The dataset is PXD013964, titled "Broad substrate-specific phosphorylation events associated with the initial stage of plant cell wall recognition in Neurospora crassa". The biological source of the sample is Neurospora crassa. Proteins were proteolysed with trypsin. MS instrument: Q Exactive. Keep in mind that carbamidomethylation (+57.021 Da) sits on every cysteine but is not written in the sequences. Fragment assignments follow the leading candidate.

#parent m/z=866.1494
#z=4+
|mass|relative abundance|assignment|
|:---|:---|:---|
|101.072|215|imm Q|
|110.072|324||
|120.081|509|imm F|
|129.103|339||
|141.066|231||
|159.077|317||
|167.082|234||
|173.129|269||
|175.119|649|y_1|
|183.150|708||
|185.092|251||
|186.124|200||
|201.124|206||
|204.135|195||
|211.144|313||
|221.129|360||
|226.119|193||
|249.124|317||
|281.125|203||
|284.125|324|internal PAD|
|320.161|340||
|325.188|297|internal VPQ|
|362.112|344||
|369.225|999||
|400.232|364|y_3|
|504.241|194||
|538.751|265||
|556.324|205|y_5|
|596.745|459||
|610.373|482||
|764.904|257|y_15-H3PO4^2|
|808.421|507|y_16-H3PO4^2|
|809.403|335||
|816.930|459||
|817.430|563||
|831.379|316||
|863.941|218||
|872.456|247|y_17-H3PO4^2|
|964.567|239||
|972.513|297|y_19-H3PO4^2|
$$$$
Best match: FSGGSGPSSDSPADGLSLQSTAGNRYS[Phospho]AGLGVPQR at M+1 - 20%; FSGGSGPSSDSPADGLSLQST[Phospho]AGNRYSAGLGVPQR at M+1 - 15%; another sequence or form - 65%
Positional isomers that this scan does not fully resolve.